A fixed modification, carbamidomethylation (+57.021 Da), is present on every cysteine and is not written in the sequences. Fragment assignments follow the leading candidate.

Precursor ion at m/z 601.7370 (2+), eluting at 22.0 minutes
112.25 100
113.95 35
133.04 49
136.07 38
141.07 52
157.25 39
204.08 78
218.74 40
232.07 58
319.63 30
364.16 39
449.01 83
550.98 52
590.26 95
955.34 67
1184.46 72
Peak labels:
364.16 → y3
590.26 → y5
232.07 → b2
133.04 → a1
204.08 → a2
136.07 → imm Y
Assignment: CAYAM(+15.99)PECGK
Certainty: 90%
Calculated monoisotopic mass: 1201.4566 Da | Precursor error: +2.4 ppm | Intensity explained: 38% | Backbone bonds with an ion: 3 of 9 | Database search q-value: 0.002 | Protein match: Oligopeptide ABC transporter ATPase (ykfD, S5ZPN4) | Position in protein: 292-301 | Order not shown by the fragments: C1-A2, Y3-M5, P6-E7, C8-K10

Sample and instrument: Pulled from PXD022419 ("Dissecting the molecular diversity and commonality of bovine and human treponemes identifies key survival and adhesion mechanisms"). Experimental condition: organism: Treponema pedis; material: cell pellet. Proteins were digested with trypsin. Instrument | Q Exactive.